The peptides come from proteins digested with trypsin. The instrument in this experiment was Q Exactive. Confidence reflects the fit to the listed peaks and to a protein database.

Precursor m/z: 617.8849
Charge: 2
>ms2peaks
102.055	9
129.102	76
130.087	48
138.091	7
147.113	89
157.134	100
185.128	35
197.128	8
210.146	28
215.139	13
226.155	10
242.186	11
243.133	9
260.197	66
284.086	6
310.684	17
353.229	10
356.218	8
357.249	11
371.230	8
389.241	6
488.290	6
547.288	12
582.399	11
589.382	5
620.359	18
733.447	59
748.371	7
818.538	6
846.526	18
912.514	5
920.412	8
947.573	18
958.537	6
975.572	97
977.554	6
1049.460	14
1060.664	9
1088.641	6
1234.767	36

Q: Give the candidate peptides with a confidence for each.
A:
- RVHINILEIK - 99%

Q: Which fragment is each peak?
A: imm(E) = 102.055, y1-H2O = 129.102, y1-NH3 = 130.087, y1 = 147.113, int LE-CO = 215.139, y2-H2O = 242.186, int LE = 243.133, y2 = 260.197, b5++ = 310.684, y6-H2O++ = 356.218, y3-H2O = 371.230, y3 = 389.241, b8++ = 488.290, b5 = 620.359, b6 = 733.447, a7 = 818.538, b7 = 846.526, a8 = 947.573, b8-NH3 = 958.537, b8 = 975.572, y9-H2O = 1060.664, b9 = 1088.641, p = 1234.767

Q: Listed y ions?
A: y1, y2 and y3.

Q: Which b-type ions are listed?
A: b5, b6, b7, b8 and b9.

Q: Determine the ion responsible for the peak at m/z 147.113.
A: The signal at m/z 147.113 is annotated y1: the last residue (K), charge 1+.

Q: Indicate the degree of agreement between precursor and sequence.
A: Calculated m/z: 617.8851; error: -0.4 ppm.